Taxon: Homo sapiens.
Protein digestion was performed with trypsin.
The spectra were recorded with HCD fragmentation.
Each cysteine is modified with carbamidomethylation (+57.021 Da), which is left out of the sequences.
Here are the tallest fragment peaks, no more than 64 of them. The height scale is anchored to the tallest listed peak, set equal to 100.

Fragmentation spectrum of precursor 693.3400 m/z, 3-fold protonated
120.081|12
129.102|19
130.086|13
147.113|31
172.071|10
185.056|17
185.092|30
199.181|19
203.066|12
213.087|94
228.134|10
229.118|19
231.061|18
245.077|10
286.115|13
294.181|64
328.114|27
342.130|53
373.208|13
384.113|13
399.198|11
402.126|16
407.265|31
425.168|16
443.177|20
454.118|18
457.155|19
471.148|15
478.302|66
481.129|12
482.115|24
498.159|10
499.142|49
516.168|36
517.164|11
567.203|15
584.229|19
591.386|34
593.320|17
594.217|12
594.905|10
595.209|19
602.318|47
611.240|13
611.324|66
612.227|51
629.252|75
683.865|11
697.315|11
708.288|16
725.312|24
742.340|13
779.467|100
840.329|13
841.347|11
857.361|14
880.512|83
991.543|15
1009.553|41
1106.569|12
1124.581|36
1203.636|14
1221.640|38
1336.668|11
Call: DDNGNILDPDETSTIALFK
Chance of being right: 99%
Elemental formula: C89H140N22O35 | Protein match: Dedicator of cytokinesis protein 5 (DOCK5, Q9H7D0) | Protein positions: 167-185 | Neutral mass: 2076.998 Da
Fragment ions:
120.081	imm(F)
129.102	y1-H2O
130.086	y1-NH3
147.113	y1
172.071	int(NG)
185.092	int(DP-CO)
203.066	a2
213.087	int(DP)
228.134	int(NI)
229.118	int(LD)
231.061	b2
245.077	int(DE)
286.115	int(NGN)
294.181	y2
328.114	int(DPD)
342.130	int(PDE)
373.208	int(STIA)
384.113	b4-H2O
399.198	int(NGNI)
402.126	b4
407.265	y3
443.177	int(PDET)
457.155	int(DPDE)
478.302	y4
498.159	b5-H2O
499.142	b5-NH3
516.168	b5
591.386	y5
602.318	y11-H2O(2+)
611.240	b6-H2O
611.324	y11(2+)
612.227	b6-NH3
629.252	b6
725.312	b7-NH3
742.340	b7
779.467	y7
840.329	b8-NH3
857.361	b8
880.512	y8
991.543	y9-H2O
1009.553	y9
1106.569	y10-H2O
1124.581	y10
1203.636	y11-H2O
1221.640	y11
1336.668	y12